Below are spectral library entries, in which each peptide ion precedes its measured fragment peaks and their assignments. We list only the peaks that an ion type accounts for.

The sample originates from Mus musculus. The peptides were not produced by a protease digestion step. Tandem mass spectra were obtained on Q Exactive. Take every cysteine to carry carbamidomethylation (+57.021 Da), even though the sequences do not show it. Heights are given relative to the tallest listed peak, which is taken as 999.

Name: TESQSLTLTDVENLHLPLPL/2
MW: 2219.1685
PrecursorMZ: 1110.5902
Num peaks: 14
229.154 999 y2
231.097 292 b2
439.291 130 y4
628.290 179 b6-H2O
689.433 172 y6
729.338 150 b7-H2O
916.549 126 y8
1045.609 116 y9
1259.697 223 y11
1360.743 528 y12
1473.832 297 y13
1574.871 484 y14
1687.952 119 y15
1774.982 127 y16
Probability: 0.99

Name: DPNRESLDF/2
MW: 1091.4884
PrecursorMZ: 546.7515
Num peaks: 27
120.081 519 immonium F
166.086 546 y1
173.127 26 internal SL-CO
185.091 96 a2
201.122 41 internal SL
213.086 28 b2
229.117 68 internal LD
263.102 88 y2-H2O
281.112 353 y2
368.202 41 internal PNR
483.228 35 b4
497.245 48 internal PNRE
584.277 157 a5
612.271 77 b5
681.288 148 b6-H2O
697.359 185 internal PNRESL
699.302 337 b6
766.375 102 y6
784.391 275 a7
794.377 102 b7-H2O
795.366 46 b7-NH3
812.386 999 b7
880.410 84 y7
909.398 73 b8-H2O
910.389 62 b8-NH3
927.412 612 b8
977.464 45 y8
Probability: 0.99